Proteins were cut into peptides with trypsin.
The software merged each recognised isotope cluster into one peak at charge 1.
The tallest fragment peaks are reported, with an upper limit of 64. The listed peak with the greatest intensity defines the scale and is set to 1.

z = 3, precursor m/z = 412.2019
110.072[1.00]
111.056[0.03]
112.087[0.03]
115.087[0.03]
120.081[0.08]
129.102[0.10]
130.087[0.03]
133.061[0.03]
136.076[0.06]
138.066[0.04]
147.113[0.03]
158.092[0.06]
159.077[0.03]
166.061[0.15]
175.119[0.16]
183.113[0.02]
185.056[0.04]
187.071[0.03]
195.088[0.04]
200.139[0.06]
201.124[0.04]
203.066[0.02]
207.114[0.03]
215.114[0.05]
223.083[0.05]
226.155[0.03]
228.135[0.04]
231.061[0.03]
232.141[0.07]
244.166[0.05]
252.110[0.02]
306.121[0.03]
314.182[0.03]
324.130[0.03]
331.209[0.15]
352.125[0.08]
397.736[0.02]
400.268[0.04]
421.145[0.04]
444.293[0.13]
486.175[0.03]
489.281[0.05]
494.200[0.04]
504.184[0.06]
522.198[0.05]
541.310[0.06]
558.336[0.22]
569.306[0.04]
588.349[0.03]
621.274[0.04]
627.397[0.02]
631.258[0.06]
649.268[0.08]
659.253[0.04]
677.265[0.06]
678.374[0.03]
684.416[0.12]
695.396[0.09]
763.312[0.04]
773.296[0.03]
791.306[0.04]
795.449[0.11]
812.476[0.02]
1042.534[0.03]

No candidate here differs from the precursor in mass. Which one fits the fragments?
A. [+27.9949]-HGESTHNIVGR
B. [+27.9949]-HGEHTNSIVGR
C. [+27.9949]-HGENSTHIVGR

A, which is [+27.9949]-HGESTHNIVGR.

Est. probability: 90%
Assignments: 175.119: y1; 232.141: y2; 331.209: y3; 444.293: y4; 558.336: y5; 695.396: y6; 166.061: b1; 223.083: b2; 352.125: b3; 677.265: b6; 791.306: b7; 158.092: y1-NH3; 215.114: y2-NH3; 314.182: y3-NH3; 541.310: y5-NH3; 678.374: y6-NH3; 421.145: b4-H2O; 522.198: b5-H2O; 659.253: b6-H2O; 773.296: b7-H2O; 138.066: a1; 195.088: a2; 324.130: a3; 649.268: a6; 763.312: a7; 159.077: internal GE-CO; 187.071: internal GE; 200.139: internal NI-CO; 228.135: internal NI; 252.110: internal HN; 110.072: Imm-H; 112.087: Imm-R-NH3